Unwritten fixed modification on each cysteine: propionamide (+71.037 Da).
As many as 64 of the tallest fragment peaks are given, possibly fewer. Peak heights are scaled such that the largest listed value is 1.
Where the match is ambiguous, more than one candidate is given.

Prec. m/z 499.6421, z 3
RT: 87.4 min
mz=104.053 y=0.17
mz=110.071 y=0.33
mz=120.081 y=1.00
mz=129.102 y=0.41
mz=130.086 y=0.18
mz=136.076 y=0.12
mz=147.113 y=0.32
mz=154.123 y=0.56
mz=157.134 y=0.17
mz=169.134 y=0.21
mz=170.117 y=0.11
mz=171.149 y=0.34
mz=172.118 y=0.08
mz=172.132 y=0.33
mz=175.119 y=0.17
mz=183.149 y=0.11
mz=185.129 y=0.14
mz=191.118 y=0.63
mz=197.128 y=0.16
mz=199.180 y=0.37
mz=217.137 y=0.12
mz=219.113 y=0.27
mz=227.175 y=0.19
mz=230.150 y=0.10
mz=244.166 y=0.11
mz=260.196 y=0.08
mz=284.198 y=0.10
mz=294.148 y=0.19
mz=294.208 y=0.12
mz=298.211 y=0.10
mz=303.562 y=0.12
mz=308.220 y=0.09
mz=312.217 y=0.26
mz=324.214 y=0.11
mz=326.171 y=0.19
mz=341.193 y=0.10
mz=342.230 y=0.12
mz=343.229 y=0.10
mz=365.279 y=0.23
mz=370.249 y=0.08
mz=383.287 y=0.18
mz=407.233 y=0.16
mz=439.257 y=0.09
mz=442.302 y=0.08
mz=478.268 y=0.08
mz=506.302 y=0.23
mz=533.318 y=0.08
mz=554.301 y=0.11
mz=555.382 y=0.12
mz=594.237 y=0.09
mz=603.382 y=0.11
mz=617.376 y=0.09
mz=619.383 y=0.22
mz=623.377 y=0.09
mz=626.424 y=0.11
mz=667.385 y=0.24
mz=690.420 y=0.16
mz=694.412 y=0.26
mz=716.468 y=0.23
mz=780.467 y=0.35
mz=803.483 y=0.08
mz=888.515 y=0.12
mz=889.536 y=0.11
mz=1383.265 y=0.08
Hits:
- ILAAPVELALVIM(+15.99)K (confidence 99%)
Modified residues: oxidation on M13 | Precursor mass error: -0.2 ppm | Cleavages seen: 9 of 13 | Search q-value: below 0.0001 | Protein's organism: Bos taurus | Order not fixed by the main ion series: A4-E7
Identified fragments:
- 147.113: y(1)
- 294.148: y(2)
- 407.233: y(3)
- 506.302: y(4)
- 619.383: y(5)
- 690.420: y(6)
- 227.175: b(2)
- 298.211: b(3)
- 694.412: b(7)
- 129.102: y(1)-H2O
- 130.086: y(1)-NH3
- 230.150: y(2)-CH4SO
- 442.302: y(4)-CH4SO
- 555.382: y(5)-CH4SO
- 626.424: y(6)-CH4SO
- 199.180: a(2)
- 284.198: internal ALV
- 326.171: internal PVE
- 439.257: internal PVEL
- 623.377: internal PVELAL
- 104.053: immonium M

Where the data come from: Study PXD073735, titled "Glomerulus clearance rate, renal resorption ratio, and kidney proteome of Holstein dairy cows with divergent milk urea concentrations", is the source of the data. Origin (species): Bos taurus. Sample conditions: strain: German Holstein; material: kidney cortex and medulla; medium: total mixed ration, 15% crude protein. Digested with trypsin. Data acquired on Q Exactive HF.